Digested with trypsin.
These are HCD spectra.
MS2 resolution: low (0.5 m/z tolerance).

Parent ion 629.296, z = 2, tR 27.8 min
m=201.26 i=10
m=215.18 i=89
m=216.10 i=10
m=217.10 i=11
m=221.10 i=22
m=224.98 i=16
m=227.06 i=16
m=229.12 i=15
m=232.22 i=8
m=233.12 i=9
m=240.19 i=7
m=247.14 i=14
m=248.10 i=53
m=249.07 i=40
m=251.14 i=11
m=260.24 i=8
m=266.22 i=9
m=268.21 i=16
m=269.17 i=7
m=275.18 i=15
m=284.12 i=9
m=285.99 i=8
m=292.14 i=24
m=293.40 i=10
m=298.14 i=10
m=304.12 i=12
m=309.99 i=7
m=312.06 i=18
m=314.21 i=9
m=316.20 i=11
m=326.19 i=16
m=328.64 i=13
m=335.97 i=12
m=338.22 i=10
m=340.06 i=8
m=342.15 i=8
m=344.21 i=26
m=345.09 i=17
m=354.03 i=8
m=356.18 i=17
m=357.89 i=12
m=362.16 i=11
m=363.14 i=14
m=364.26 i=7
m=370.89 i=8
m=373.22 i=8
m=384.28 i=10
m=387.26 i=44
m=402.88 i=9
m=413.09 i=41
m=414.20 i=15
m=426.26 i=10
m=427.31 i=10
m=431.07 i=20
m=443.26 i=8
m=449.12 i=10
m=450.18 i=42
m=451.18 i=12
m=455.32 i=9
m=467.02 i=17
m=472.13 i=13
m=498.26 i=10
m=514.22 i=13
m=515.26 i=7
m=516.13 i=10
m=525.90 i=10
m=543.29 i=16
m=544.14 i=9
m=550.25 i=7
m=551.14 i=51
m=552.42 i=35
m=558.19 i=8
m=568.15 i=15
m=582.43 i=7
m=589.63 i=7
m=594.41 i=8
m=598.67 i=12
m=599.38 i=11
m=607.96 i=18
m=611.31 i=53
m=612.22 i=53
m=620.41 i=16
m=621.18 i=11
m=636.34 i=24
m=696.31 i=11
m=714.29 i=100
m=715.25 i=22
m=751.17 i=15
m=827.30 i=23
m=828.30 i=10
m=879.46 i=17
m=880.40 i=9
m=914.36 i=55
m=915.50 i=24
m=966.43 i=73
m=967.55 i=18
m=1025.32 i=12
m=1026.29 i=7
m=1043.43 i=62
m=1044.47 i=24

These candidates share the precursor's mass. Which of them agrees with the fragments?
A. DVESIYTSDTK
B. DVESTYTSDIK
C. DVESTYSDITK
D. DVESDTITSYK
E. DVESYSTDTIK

Answer A: DVESIYTSDTK. Matched b and y ions: 14 for A, 8 for B, 8 for C, 10 for D and 9 for E.

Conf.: confident, 99%
Labelled peaks: y2 248.10; y3 363.14; y4 450.18; y5 551.14; y6 714.29; y7 827.30; y8 914.36; y9 1043.43; b2 215.18; b3 344.21; b4 431.07; y6-H2O 696.31; b4-H2O 413.09; a3 316.20; precursor-H2O++ 620.41; b4-H2O M+1 414.20; y4 M+1 451.18; y6 M+1 715.25; y7 M+1 828.30; y8 M+1 915.50; y9 M+1 1044.47